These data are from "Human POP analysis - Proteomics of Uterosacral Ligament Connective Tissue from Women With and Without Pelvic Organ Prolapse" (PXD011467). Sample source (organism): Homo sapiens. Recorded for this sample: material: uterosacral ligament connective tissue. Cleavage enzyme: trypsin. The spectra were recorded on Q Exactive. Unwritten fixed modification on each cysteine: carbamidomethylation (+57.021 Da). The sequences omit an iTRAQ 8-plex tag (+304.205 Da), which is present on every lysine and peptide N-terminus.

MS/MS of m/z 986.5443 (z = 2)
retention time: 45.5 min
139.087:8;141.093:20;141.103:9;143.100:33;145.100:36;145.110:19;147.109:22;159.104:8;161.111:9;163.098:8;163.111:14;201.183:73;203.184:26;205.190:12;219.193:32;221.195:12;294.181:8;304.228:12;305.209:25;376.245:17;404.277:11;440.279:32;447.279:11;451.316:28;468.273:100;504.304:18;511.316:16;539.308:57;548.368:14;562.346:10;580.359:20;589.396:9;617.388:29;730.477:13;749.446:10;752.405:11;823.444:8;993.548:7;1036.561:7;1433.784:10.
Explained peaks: 451.32 [y1 +K], 580.36 [y2 +E], 752.41 [y4 +GD], 823.44 [y5 +A], 993.55 [y7 +GL], 1433.78 [y11], 468.27 [b1 +Y], 539.31 [b2 +A], 749.45 [b4 +PL], 1036.56 [b7 +TEG], 562.35 [y2-H2O], 440.28 [a1], 511.32 [a2], 305.21 [intact tag]
Call: YAPLTEGLAGDEK (99%)
Elemental formula: C74[13C]14H142N20[15N]2O28; Precursor mass error: -1.7 ppm; From protein: Collagen alpha-1(XIV) chain (COL14A1, Q05707); Species: Homo sapiens; Precursor neutral mass: 1971.074 Da; Order not fixed by the main ion series: P3-L4, T5-E6, G10-D11